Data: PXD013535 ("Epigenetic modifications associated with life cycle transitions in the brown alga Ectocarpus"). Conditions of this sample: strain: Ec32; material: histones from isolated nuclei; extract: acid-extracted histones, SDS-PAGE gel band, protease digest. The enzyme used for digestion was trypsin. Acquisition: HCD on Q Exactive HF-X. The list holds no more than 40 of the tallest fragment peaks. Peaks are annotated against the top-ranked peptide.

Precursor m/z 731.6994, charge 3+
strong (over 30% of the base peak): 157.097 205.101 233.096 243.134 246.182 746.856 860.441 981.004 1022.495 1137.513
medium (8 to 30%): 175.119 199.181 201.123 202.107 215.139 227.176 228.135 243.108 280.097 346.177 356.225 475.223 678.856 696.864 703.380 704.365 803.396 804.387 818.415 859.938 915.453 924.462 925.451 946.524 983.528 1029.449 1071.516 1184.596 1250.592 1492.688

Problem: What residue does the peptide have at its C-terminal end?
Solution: The residue is lysine (K).

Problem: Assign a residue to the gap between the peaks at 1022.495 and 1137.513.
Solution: The interval measures 115.018 and matches aspartate (D), residue mass 115.027.

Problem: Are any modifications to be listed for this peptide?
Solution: Nope.

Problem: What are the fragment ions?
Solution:
246.182 y2
703.380 y6
818.415 y7
1022.495 y9
1137.513 y10
1250.592 y11
1492.688 y13
746.856 y13++
803.396 y14++
859.938 y15++
924.462 y16++
981.004 y17++
233.096 b2
346.177 b3
475.223 b4
915.453 y16-H2O++
205.101 a2
199.181 int(LL-CO)
215.139 int(LE-CO)
227.176 int(LL)
228.135 int(LN)
243.108 int(NQ)
243.134 int(LE)
860.441 y15++ iso1

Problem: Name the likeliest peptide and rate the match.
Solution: TMLELLNQLDGFDERGDVK
Probability correct: 99%
Runners-up: -

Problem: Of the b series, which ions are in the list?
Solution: b2, b3 and b4.